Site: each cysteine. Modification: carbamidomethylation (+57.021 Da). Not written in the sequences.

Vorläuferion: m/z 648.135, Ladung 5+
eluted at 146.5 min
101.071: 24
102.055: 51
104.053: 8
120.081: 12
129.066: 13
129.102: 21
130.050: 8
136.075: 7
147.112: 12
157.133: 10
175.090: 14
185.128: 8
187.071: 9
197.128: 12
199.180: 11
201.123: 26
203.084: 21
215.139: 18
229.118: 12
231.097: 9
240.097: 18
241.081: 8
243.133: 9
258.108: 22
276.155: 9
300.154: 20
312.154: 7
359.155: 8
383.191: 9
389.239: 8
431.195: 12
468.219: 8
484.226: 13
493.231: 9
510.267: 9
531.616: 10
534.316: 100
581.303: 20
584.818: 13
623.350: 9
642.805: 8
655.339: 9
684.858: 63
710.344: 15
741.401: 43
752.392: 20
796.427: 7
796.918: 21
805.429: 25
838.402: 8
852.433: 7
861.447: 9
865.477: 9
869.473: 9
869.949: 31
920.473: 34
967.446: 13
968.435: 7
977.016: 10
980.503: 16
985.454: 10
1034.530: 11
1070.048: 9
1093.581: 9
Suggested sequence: ENKNLEQEIADLTEQIAENGKTIHELEK (probable)
Elemental formula: C137H226N38O52 | Calculated monoisotopic mass: 3235.6208 Da | Intensity explained: 68% | Protein: Myosin-3 (MYH3, P11055) | Protein positions: 1502-1529 | Stretches of unproven order: E1-E8, A17-E18, N19-K21, T22-I23, H24-E25
Annotation: y1+ 147.112, y2+ 276.155, y3+ 389.239, y5+ 655.339, y7+ 869.473, y10++ 584.818, y12++ 684.858, y13++ 741.401, y14++ 805.429, y15++ 869.949, y16++ 920.473, y17++ 977.016, y18++ 1034.530, y19++ 1070.048, b8+ 985.454, b8++ 493.231, b11++ 642.805, y1-H2O+ 129.102, y14-H2O++ 796.427, y14-NH3++ 796.918, b4-H2O+ 468.219, b5-H2O+ 581.303, b6-H2O+ 710.344, b7-H2O+ 838.402, b8-H2O+ 967.446, b8-NH3+ 968.435, b8-H2O++ 484.226, a1+ 102.055, int IA-CO 157.133, int IA 185.128, int AD 187.071, int LT-H2O 197.128, int DL-CO 201.123, int LT 215.139, int DL 229.118, int TE 231.097, int EQ-H2O 240.097, int LE 243.133, int EQ 258.108, int IAD 300.154, int TEQ 359.155, Q immonium 101.071

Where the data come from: Material from Homo sapiens was analysed. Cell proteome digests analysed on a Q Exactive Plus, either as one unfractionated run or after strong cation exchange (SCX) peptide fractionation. Digest: trypsin. Spectra were acquired by HCD fragmentation.